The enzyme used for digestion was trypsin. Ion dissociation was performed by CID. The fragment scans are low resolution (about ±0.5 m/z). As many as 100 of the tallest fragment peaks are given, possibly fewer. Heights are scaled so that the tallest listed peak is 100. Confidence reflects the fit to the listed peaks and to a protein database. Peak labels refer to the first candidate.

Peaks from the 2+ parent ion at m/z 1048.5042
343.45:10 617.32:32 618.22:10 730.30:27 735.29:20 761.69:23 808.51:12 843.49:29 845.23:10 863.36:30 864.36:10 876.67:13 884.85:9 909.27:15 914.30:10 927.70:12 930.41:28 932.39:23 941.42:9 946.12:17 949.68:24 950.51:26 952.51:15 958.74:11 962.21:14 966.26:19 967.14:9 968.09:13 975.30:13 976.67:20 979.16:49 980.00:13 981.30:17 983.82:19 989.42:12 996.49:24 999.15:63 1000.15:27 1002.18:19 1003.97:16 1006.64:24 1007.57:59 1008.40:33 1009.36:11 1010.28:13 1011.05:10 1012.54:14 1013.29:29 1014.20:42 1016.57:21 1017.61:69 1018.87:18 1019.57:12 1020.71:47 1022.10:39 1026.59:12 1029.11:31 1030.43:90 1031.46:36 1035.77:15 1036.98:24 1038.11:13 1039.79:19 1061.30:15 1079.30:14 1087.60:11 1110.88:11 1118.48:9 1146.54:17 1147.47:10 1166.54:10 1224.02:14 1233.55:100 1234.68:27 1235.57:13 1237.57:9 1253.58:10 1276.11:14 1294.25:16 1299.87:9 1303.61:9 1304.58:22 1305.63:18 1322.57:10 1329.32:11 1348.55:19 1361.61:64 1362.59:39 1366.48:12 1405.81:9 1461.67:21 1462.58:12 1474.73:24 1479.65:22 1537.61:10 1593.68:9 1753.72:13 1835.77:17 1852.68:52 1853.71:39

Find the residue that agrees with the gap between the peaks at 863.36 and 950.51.
Subtraction gives 87.15, which matches the residue mass of serine (S) (87.03).

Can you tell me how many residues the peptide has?
19 residues.

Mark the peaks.
1233.55 → y11
1017.61 → y9
1361.61 → y13
1852.68 → b17
1853.71 → b17 13C
1362.59 → y13 13C
617.32 → y5
863.36 → b8
843.49 → y7
930.41 → y8
730.30 → y6
1234.68 → y11 13C
950.51 → b9
1474.73 → y14
932.39 → b9-18
1479.65 → b14
1304.58 → y12
1461.67 → b14-18
735.29 → b6
1039.79 → p-18^2+
1348.55 → b13-18
1305.63 → y12 13C
1146.54 → y10
1835.77 → b17-17
1079.30 → b10
1753.72 → b16
1366.48 → b13
1462.58 → b14-18 13C
1253.58 → b12
1166.54 → b11
864.36 → b8 13C
845.23 → b8-18
1147.47 → y10 13C
618.22 → y5 13C
1593.68 → b15

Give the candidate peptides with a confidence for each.
MFVDELGASESSLLNC[Carbamidomethyl]VPK (confidence 99%)

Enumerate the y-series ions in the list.
y5, y6, y7, y8, y9, y10, y11, y12, y13 and y14.

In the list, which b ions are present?
b6, b8, b9, b10, b11, b12, b13, b14, b15, b16 and b17.

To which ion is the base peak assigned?
Peak m/z 1233.55 -> y11: the last 11 residues (SESSLLNCVPK), charge 1+.